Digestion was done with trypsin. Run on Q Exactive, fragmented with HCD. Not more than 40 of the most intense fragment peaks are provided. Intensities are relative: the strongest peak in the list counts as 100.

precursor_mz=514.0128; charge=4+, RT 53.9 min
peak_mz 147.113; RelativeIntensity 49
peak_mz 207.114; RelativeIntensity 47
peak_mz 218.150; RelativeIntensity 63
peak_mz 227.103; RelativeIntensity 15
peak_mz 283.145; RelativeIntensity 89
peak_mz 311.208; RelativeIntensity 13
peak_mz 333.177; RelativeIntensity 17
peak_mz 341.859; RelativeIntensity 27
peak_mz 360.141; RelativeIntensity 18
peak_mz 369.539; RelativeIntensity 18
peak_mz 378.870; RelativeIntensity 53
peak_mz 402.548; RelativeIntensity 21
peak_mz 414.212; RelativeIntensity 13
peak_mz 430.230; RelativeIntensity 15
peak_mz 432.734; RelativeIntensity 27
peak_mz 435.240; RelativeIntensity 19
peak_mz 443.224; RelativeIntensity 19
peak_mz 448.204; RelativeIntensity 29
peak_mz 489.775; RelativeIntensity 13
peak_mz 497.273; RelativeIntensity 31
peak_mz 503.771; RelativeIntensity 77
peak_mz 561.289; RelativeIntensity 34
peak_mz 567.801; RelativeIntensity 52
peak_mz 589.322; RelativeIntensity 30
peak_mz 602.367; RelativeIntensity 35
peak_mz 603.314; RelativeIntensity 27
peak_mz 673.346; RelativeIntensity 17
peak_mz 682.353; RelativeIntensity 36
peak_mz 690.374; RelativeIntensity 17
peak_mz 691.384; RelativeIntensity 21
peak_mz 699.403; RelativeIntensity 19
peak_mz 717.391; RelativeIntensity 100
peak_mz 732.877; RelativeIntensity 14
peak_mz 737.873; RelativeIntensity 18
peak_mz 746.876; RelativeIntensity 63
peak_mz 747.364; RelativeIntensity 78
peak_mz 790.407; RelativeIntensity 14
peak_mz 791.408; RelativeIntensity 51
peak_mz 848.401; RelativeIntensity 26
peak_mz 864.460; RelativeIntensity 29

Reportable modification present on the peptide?
No, there is none to report.

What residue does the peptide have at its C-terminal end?
K, lysine.

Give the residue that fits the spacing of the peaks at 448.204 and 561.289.
The residue matching the gap of 113.085 is leucine or isoleucine (L/I), residue mass 113.084.

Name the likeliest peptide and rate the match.
ERQWLRHQATGELDDAK 99%

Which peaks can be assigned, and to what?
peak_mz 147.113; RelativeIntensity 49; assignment y1
peak_mz 207.114; RelativeIntensity 47; assignment ?
peak_mz 218.150; RelativeIntensity 63; assignment y2
peak_mz 227.103; RelativeIntensity 15; assignment ?
peak_mz 283.145; RelativeIntensity 89; assignment ?
peak_mz 311.208; RelativeIntensity 13; assignment ?
peak_mz 333.177; RelativeIntensity 17; assignment y3
peak_mz 341.859; RelativeIntensity 27; assignment ?
peak_mz 360.141; RelativeIntensity 18; assignment ?
peak_mz 369.539; RelativeIntensity 18; assignment ?
peak_mz 378.870; RelativeIntensity 53; assignment b8 3+
peak_mz 402.548; RelativeIntensity 21; assignment b9 3+
peak_mz 414.212; RelativeIntensity 13; assignment b3
peak_mz 430.230; RelativeIntensity 15; assignment ?
peak_mz 432.734; RelativeIntensity 27; assignment ?
peak_mz 435.240; RelativeIntensity 19; assignment b6 2+
peak_mz 443.224; RelativeIntensity 19; assignment ?
peak_mz 448.204; RelativeIntensity 29; assignment y4
peak_mz 489.775; RelativeIntensity 13; assignment ?
peak_mz 497.273; RelativeIntensity 31; assignment ?
peak_mz 503.771; RelativeIntensity 77; assignment b7 2+
peak_mz 561.289; RelativeIntensity 34; assignment y5
peak_mz 567.801; RelativeIntensity 52; assignment b8 2+
peak_mz 589.322; RelativeIntensity 30; assignment ?
peak_mz 602.367; RelativeIntensity 35; assignment ?
peak_mz 603.314; RelativeIntensity 27; assignment b9 2+
peak_mz 673.346; RelativeIntensity 17; assignment b11-H2O 2+
peak_mz 682.353; RelativeIntensity 36; assignment b11 2+
peak_mz 690.374; RelativeIntensity 17; assignment ?
peak_mz 691.384; RelativeIntensity 21; assignment ?
peak_mz 699.403; RelativeIntensity 19; assignment ?
peak_mz 717.391; RelativeIntensity 100; assignment ?
peak_mz 732.877; RelativeIntensity 14; assignment ?
peak_mz 737.873; RelativeIntensity 18; assignment b12-H2O 2+
peak_mz 746.876; RelativeIntensity 63; assignment b12 2+
peak_mz 747.364; RelativeIntensity 78; assignment ?
peak_mz 790.407; RelativeIntensity 14; assignment ?
peak_mz 791.408; RelativeIntensity 51; assignment ?
peak_mz 848.401; RelativeIntensity 26; assignment y8
peak_mz 864.460; RelativeIntensity 29; assignment ?

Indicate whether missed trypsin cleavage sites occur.
Yes, 2: after R2 and R6.

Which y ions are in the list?
y1, y2, y3, y4, y5 and y8.

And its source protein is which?
von Willebrand factor A domain-containing protein 8 (Vwa8, Q8CC88), residues 1667 to 1683.